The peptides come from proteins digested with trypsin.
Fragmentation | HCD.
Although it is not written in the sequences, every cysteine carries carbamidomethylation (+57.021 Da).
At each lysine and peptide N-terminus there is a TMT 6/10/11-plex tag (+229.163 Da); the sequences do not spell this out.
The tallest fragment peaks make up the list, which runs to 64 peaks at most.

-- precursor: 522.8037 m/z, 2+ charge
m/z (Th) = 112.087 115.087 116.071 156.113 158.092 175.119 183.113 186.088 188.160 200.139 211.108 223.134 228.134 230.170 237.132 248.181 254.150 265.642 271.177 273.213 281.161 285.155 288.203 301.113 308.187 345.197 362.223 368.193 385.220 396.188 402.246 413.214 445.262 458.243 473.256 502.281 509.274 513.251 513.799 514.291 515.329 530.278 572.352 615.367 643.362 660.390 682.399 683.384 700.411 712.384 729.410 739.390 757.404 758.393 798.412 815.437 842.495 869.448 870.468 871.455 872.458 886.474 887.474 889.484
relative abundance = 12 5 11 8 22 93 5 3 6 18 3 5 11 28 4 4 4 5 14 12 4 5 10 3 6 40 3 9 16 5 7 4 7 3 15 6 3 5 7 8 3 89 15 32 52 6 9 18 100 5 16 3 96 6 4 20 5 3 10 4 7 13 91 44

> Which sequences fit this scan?
DQGINIR
Estimated probability: 99%

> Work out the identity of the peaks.
immonium R-NH3 112.087 | y1-NH3+ 158.092 | y1+ 175.119 | internal QG 186.088 | internal IN-CO 200.139 | internal IN 228.134 | cleaved tag 230.170 | y2-NH3+ 271.177 | internal GIN 285.155 | y2+ 288.203 | b1+ 345.197 | y3-NH3+ 385.220 | y3+ 402.246 | internal QGIN 413.214 | a2+ 445.262 | b2+ 473.256 | a3+ 502.281 | b3-NH3+ 513.251 | precursor-H2O++ 513.799 | precursor-NH3++ 514.291 | y4+ 515.329 | b3+ 530.278 | y5+ 572.352 | a4+ 615.367 | b4+ 643.362 | y6-NH3+ 683.384 | y6+ 700.411 | a5+ 729.410 | b5-H2O+ 739.390 | b5+ 757.404

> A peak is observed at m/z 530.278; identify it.
The signal at m/z 530.278 is annotated b3+: the first 3 residues (DQG), charge 1+.

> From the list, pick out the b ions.
b1, b2, b3, b4 and b5.

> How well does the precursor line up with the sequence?
Calculated m/z 522.8036 implies an error of +0.2 ppm.

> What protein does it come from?
Clathrin interactor 1 (CLINT1, Q14677), residues 123 to 129.